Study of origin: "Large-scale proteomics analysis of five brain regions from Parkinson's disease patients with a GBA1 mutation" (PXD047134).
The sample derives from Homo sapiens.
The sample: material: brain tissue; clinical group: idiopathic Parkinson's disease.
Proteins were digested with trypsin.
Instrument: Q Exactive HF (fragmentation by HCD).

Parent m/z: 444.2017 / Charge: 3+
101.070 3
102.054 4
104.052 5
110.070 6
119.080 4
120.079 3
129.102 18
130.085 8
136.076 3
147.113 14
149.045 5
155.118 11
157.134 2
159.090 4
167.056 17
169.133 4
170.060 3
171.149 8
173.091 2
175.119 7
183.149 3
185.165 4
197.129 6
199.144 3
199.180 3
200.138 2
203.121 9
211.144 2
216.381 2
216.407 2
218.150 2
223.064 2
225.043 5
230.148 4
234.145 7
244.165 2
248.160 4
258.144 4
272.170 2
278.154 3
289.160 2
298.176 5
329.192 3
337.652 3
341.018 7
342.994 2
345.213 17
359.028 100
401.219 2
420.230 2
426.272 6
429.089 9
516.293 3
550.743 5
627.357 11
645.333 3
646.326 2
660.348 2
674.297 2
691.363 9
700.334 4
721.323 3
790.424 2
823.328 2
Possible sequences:
#1 VMAGNHGEDAAMK	90%
Theoretical neutral mass: 1329.5806 Da
Mass error: +2.0 ppm
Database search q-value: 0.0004
Protein match: Late secretory pathway protein AVL9 homolog (AVL9, Q8NBF6)
Residues: 280-292
Peak annotations:
101.070 3 <unassigned>
102.054 4 <Imm-E>
104.052 5 <Imm-M>
110.070 6 <Imm-H>
119.080 4 <unassigned>
120.079 3 <unassigned>
129.102 18 <y1-H2O>
130.085 8 <y1-NH3>
136.076 3 <unassigned>
147.113 14 <y1>
149.045 5 <unassigned>
155.118 11 <unassigned>
157.134 2 <unassigned>
159.090 4 <unassigned>
167.056 17 <unassigned>
169.133 4 <unassigned>
170.060 3 <unassigned>
171.149 8 <unassigned>
173.091 2 <unassigned>
175.119 7 <unassigned>
183.149 3 <unassigned>
185.165 4 <unassigned>
197.129 6 <unassigned>
199.144 3 <unassigned>
199.180 3 <unassigned>
200.138 2 <unassigned>
203.121 9 <a2>
211.144 2 <unassigned>
216.381 2 <unassigned>
216.407 2 <unassigned>
218.150 2 <unassigned>
223.064 2 <unassigned>
225.043 5 <unassigned>
230.148 4 <unassigned>
234.145 7 <unassigned>
244.165 2 <unassigned>
248.160 4 <unassigned>
258.144 4 <unassigned>
272.170 2 <unassigned>
278.154 3 <y2>
289.160 2 <unassigned>
298.176 5 <unassigned>
329.192 3 <unassigned>
337.652 3 <unassigned>
341.018 7 <unassigned>
342.994 2 <unassigned>
345.213 17 <unassigned>
359.028 100 <unassigned>
401.219 2 <unassigned>
420.230 2 <y4>
426.272 6 <unassigned>
429.089 9 <unassigned>
516.293 3 <unassigned>
550.743 5 <y11(2+)>
627.357 11 <unassigned>
645.333 3 <unassigned>
646.326 2 <unassigned>
660.348 2 <unassigned>
674.297 2 <unassigned>
691.363 9 <unassigned>
700.334 4 <unassigned>
721.323 3 <y7>
790.424 2 <unassigned>
823.328 2 <unassigned>